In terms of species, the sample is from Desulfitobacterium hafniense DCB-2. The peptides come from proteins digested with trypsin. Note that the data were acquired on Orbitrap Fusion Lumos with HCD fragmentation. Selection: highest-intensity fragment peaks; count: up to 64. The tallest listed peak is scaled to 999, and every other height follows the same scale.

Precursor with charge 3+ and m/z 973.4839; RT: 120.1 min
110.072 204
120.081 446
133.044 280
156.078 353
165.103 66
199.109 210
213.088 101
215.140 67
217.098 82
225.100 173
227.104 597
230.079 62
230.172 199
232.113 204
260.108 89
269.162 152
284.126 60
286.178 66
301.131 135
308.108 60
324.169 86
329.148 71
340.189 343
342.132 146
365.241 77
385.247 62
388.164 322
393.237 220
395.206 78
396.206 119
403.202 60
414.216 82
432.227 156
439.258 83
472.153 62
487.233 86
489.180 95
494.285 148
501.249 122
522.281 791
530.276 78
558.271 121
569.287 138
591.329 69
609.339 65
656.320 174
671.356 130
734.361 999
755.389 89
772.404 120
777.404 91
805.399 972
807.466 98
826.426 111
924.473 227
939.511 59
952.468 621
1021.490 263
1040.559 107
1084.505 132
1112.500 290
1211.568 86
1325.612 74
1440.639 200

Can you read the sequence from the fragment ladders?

At charge 3+, a precursor m/z of 973.4839 gives a neutral mass of 2917.430 Da.

y ions, from the C-terminus, starting at water plus a proton (19.018):
y1 156.078: +137.060 = H
y2 269.162: +113.084 = L/I
y3 432.227: +163.065 = Y
y4 569.287: +137.060 = H
y5 656.320: +87.033 = S
y6 755.389: +99.069 = V
y7 826.426: +71.037 = A
y8 939.511: +113.085 = L/I
y9 1040.559: +101.048 = T
Delta (MH+ - last y): 1877.88 = a gap of unknown composition

b series, reading in from the N-terminus, initial value a proton (1.007):
b1 393.237: +392.230 = Y with the terminal +229.16
b2 522.281: +129.044 = E
b4 734.361: +212.080 = a gap (could be D + P, in either order)
b5 805.399: +71.038 = A
b6 952.468: +147.069 = F
b7 1112.500: +160.032 = C(+57.02)
b8 1211.568: +99.068 = V
b9 1325.612: +114.044 = N
b10 1440.639: +115.027 = D

Across the two ladders, b 1440.639 to the complement of y 1040.559: 438.25 = a gap of unknown composition

These singly charged ions give only part of the sequence: [TMT6plex]-YE(212.080 Da)AFC[Carbamidomethyl]VND(438.25 Da)TLAVSHYLH. Each L may be isoleucine.

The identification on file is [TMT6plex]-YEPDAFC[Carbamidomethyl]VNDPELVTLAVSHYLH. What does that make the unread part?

PD weighs 212.080, for the gap of 212.080.
PELV weighs 438.248, for the gap of 438.25.
Its calculated mass is 2917.416 Da, and the precursor gives 2917.430.

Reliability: high, 99%
Peak assignments:
y1	156.078
y2	269.162
y3	432.227
y4	569.287
y5	656.320
y6	755.389
y7	826.426
y8	939.511
y9	1040.559
b1	393.237
b2	522.281
b4	734.361
b5	805.399
b6	952.468
b7	1112.500
b8	1211.568
b9	1325.612
b10	1440.639
y3-H2O	414.216
a1	365.241
a2	494.285
a5	777.404
a6	924.473
a7	1084.505
EP-CO internal	199.109
PD internal	213.088
TL internal	215.140
SH internal	225.100
EP internal	227.104
ND internal	230.079
C[Carbamidomethyl]V-CO internal	232.113
C[Carbamidomethyl]V internal	260.108
PDA internal	284.126
TLA internal	286.178
HY internal	301.131
FC[Carbamidomethyl] internal	308.108
VSH internal	324.169
VND internal	329.148
PEL internal	340.189
EPD internal	342.132
VTLA internal	385.247
SHY internal	388.164
AVSH internal	395.206
PELV internal	439.258
VSHY internal	487.233
C[Carbamidomethyl]VND internal	489.180
SHYL internal	501.249
H immonium	110.072
F immonium	120.081
C(cam) immonium	133.044
whole tag	230.172